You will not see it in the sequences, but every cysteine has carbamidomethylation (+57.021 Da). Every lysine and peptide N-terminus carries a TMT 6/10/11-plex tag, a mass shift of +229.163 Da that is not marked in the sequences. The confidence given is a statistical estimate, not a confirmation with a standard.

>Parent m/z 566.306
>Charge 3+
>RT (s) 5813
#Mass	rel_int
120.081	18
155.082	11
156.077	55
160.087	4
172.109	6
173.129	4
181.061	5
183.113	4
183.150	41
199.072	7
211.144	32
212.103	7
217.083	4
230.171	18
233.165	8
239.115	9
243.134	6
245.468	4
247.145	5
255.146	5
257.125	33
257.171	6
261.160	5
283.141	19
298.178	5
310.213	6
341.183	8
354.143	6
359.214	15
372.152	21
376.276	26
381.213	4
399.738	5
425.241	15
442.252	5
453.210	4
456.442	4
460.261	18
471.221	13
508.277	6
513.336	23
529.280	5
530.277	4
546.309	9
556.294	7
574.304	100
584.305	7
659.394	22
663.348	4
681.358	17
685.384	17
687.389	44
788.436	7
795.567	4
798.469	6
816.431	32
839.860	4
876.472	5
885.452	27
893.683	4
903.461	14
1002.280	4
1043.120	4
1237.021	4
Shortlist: {"ETNLESLPLVDTH": "99%"}
Modifications: only the fixed ones
Chemical formula: C71[13C]4H122N17[15N]O26
Bonds covered: 12 of 12
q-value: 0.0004
Protein's organism: Mus musculus
Order taken from the database: none
Fragment ions: 156.077 y1; 257.125 y2; 372.152 y3; 471.221 y4; 584.305 y5; 681.358 y6; 341.183 y6(2+); 359.214 b1; 460.261 b2; 574.304 b3; 687.389 b4; 816.431 b5; 903.461 b6; 239.115 y2-18; 354.143 y3-18; 453.210 y4-18; 663.348 y6-18; 442.252 b2-18; 556.294 b3-18; 885.452 b6-18; 546.309 a3; 659.394 a4; 788.436 a5; 183.150 int(LP-28); 199.072 int(ES-18); 211.144 int(LP); 217.083 int(ES); 243.134 int(LE); 298.178 int(SLP); 310.213 int(PLV); 425.241 int(PLVD); 230.171 tag ion

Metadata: Organism(s): Mus musculus. Triton X-100 insoluble spinal cord fraction, EasyPep trypsin/Lys-C digestion, TMT labelling, pooled, high-pH reversed-phase fractionation into 8 fractions, 135 min nanoLC gradient, Orbitrap Fusion Lumos, MS2 at 50k resolution. Proteolysis: trypsin. Measurements were performed with Orbitrap Fusion Lumos as the instrument.